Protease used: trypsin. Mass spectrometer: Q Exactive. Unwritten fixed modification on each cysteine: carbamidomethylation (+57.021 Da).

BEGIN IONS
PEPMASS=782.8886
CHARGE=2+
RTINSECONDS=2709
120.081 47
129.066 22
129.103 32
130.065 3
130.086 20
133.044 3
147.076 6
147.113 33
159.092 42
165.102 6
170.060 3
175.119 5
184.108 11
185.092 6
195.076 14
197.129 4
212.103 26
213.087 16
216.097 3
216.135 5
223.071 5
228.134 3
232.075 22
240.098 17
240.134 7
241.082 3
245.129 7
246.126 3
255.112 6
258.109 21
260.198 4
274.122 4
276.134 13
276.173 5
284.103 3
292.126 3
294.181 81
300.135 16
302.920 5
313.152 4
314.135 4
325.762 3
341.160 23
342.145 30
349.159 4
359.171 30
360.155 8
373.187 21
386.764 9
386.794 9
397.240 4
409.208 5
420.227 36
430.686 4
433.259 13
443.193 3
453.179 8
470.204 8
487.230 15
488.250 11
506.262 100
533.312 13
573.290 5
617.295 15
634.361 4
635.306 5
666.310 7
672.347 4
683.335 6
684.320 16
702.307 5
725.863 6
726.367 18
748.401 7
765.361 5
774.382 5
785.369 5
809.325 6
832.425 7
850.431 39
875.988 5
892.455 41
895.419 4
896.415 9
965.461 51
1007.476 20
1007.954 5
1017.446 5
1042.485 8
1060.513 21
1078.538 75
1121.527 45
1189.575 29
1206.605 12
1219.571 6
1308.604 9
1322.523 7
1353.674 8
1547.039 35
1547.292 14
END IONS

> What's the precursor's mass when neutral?
Multiplying (m/z − 1.00728) by 2 gives a neutral mass of 1563.763 Da.

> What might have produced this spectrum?
NPFQLDSKEPDFK, high, 99%

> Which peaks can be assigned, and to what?
506.26: y4, 294.18: y2, 1078.54: y9, 965.46: y8, 120.08: imm. F, 850.43: y7, 147.11: y1, 129.10: y1-H2O, 359.17: b3, 342.15: b3-NH3, 1189.58: y10-NH3, 212.10: b2, 341.16: b3-H2O, 373.19: internal PFQ, 130.09: y1-NH3, 213.09: internal PD, 617.30: y5-H2O, 487.23: b4, 195.08: b2-NH3, 276.13: internal FQ, 1206.61: y10, 184.11: a2, 488.25: y4-H2O, 360.16: internal PDF, 1042.49: b9-NH3, 470.20: b4-NH3, 1353.67: y11, 245.13: internal PF, 832.43: y7-H2O, 725.86: y12 2+, 185.09: internal PD-CO, 276.17: y2-H2O, 216.14: internal SK, 635.31: y5, 409.21: y3

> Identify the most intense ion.
For m/z 506.262, the assignment is y4: the last 4 residues (PDFK), charge 1+.